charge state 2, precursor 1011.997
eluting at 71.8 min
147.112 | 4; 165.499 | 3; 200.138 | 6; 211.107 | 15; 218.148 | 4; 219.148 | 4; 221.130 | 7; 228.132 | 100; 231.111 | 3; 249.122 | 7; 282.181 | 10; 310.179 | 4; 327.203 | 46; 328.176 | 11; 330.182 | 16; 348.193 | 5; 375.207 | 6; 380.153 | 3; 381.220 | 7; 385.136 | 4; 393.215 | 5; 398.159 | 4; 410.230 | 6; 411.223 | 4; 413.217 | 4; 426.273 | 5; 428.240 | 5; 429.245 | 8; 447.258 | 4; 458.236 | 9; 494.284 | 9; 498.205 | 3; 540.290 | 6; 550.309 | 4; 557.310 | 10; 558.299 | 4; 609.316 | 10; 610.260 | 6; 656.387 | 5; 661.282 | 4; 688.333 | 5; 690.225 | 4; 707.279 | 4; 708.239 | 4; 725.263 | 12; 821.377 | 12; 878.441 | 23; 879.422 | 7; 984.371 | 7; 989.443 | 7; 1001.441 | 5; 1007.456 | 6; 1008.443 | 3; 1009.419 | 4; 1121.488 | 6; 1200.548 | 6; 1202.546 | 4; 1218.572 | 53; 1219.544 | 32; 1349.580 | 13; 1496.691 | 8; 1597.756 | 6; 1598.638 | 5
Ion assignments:
147.112,y1
218.148,y2
381.220,y3
609.316,y5
878.441,y8
1007.456,y9
1218.572,y11
1349.580,y12
1496.691,y13
228.132,b2
327.203,b3
426.273,b4
989.443,y9-H2O
1200.548,y11-H2O
211.107,b2-NH3
310.179,b3-NH3
656.387,b6-H2O
200.138,a2
221.130,int TF-CO
231.111,int TF-H2O
249.122,int TF
330.182,int VTF-H2O
348.193,int VTF
385.136,int GPDD
447.258,int VVTF
Best hit: VQVVTFMPNEGPDDLYAK, probability 99%
Modifications: none; Formula: C91H139N21O29S; Calculated mass: 2021.9768 Da; Intensity explained: 60%; Bonds covered: 12 of 17; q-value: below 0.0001; Source protein: PTS system mannose-specific EIIAB component (manL, A0A0H2UN99); Protein positions: 34-51; Taxon: Streptococcus pneumoniae

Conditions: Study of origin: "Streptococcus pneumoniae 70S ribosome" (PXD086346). Organism: Streptococcus pneumoniae TIGR4. Purified 70S ribosomes were lysed in LDS buffer with nuclease. 20 µg of protein was run partway into a 10% Bis-Tris gel and Coomassie stained. Each lane was cut into three slices and digested with trypsin. LC-MS/MS on a Q Exactive HF. The sample: strain: TIGR4; material: purified 70S ribosome; extract: in-gel trypsin digest, three gel slices. Protease for the digest: trypsin. The instrument was Q Exactive HF.